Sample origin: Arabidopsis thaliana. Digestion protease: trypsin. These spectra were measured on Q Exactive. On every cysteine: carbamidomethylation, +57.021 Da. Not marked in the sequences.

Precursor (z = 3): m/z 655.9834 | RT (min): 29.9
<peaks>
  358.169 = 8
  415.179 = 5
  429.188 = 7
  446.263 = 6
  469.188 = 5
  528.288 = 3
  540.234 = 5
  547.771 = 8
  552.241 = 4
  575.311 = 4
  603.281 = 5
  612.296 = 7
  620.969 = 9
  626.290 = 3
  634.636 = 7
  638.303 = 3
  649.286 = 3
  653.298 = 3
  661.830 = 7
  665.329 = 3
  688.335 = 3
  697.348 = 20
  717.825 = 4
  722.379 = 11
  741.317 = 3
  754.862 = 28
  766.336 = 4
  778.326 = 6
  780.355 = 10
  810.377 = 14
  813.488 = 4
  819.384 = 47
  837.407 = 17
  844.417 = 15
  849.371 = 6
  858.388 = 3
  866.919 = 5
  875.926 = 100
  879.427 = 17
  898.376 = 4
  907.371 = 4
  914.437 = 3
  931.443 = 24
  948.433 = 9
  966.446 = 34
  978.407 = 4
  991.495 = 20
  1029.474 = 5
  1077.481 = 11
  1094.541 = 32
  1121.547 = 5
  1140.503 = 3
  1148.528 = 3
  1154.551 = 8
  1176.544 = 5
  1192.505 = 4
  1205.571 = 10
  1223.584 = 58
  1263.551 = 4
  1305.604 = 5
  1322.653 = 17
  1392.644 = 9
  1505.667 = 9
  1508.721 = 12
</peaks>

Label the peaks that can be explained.
446.263: y4 | 547.771: y9 2+ | 575.311: y5 | 612.296: y10 2+ | 661.830: y11 2+ | 697.348: y12 2+ | 722.379: y6 | 754.862: y13 2+ | 810.377: y14-H2O 2+ | 819.384: y14 2+ | 837.407: y7 | 866.919: y15-H2O 2+ | 875.926: y15 2+ | 931.443: y16-NH3 2+ | 948.433: y8-H2O | 966.446: y8 | 1094.541: y9 | 1205.571: y10-H2O | 1223.584: y10 | 1322.653: y11 | 1508.721: y13

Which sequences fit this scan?
1. SQLEDAVEKEDFEEAVK - almost certain, 99%

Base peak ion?
m/z 875.926 is y15 2+: the last 15 residues (LEDAVEKEDFEEAVK), charge 2+.